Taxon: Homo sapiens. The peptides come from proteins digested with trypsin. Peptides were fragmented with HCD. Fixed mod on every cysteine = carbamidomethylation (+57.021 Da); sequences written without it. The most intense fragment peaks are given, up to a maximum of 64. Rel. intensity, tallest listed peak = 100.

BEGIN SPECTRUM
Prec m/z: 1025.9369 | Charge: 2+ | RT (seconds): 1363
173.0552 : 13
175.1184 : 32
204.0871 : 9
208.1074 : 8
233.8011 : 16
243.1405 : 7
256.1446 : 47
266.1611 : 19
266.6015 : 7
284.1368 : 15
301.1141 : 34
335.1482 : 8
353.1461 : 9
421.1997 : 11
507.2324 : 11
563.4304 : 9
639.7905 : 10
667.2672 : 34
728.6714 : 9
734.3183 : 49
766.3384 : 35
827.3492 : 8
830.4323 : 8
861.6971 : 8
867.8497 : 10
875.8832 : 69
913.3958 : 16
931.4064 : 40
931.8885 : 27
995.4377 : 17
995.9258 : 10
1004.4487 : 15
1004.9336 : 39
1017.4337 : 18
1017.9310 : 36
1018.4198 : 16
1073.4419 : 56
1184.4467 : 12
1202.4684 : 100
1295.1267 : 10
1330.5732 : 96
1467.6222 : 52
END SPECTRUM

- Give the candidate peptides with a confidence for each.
  (carb)-EQPWHKECFVCTACR (confidence 0.99)

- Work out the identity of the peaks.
  1202.47: y9, 1330.57: y10, 875.88: y13++, 1073.44: y8, 1467.62: y11, 734.32: y11++, 256.14: internal-PW-CO, 931.41: y14-NH3++, 1017.93: precursor-NH3++ isotope, 766.34: y6, 667.27: y5, 301.11: b2, 175.12: y1, 266.16: internal-HK, 1017.43: precursor-NH3++, 913.40: y7, 284.14: internal-PW, 173.06: b1, 1184.45: y9-H2O, 421.20: internal-PWH, 507.23: y4, 335.15: y2, 827.35: y12++

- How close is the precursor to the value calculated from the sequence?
  With a calculated m/z of 1025.9377, the error comes to -0.7 ppm.

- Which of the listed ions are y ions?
  y1, y2, y4, y5, y6, y7, y8, y9, y10, y11, y12 and y13.

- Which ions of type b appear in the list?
  b1 and b2.

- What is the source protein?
  Four and a half LIM domains protein 2 (FHL2, Q14192), residues 178 to 192.